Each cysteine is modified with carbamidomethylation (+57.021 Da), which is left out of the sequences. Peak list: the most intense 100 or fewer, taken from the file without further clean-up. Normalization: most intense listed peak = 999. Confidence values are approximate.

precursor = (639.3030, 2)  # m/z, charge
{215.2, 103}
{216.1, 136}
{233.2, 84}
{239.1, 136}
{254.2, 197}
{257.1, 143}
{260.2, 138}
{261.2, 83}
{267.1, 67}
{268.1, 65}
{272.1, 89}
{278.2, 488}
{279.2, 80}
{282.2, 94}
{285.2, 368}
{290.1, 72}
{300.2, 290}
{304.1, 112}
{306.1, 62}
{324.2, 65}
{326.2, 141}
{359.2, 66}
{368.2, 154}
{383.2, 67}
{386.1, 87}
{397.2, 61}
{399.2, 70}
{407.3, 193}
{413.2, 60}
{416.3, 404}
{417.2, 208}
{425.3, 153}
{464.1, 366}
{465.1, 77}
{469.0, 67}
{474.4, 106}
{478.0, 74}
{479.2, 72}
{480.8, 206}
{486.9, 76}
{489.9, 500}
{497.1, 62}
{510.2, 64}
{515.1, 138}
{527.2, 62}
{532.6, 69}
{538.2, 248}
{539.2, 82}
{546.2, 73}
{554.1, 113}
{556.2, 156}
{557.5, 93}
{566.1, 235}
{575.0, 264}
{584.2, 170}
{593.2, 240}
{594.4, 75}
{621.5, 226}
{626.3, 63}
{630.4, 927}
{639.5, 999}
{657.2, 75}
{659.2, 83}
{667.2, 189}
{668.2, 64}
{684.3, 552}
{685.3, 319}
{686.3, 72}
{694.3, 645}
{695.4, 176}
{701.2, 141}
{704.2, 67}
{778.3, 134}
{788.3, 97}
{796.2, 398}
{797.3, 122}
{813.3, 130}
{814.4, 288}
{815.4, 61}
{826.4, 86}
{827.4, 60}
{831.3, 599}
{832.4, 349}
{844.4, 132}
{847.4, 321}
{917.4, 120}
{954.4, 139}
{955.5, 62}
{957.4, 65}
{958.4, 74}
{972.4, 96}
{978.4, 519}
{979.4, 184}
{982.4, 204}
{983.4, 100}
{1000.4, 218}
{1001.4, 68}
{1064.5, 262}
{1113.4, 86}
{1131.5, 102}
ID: EGIFHTEWMK
Assignment confidence: 99%
Molecular formula: C59H84N14O16S | Calculated mass: 1276.5910 Da | Precursor error: +0.3 ppm | Explained intensity: 44% | Backbone bonds with an ion: 9 of 9 | Precursor neutral mass: 1276.591 Da
Matched peaks:
mz,ion
260.2,y(2)-H2O+
272.1,a(3)+
278.2,y(2)+
282.2,b(3)-H2O+
300.2,b(3)+
416.3,y(6)++
464.1,y(3)+
465.1,y(3)+ iso1
489.9,y(7)++
546.2,y(8)++
575.0,y(9)++
584.2,b(5)+
593.2,y(4)+
630.4,parent-H2O++
694.3,y(5)+
695.4,y(5)+ iso1
813.3,y(6)-H2O+
814.4,b(7)+
815.4,b(7)+ iso1
831.3,y(6)+
832.4,y(6)+ iso1
978.4,y(7)+
979.4,y(7)+ iso1
982.4,b(8)-H2O+
983.4,b(8)-H2O+ iso1
1000.4,b(8)+
1001.4,b(8)+ iso1
1113.4,b(9)-H2O+
1131.5,b(9)+

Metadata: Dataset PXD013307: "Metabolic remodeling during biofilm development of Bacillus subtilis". Sample origin: Bacillus subtilis subsp. subtilis NCIB 3610 = ATCC 6051 = DSM 10. Experimental condition: strain: NCIB 3610; material: pellicle biofilm cells; time: 28 h. The sample was digested using trypsin. Which fragmentation method? HCD. MS2 resolution: low (0.5 m/z tolerance).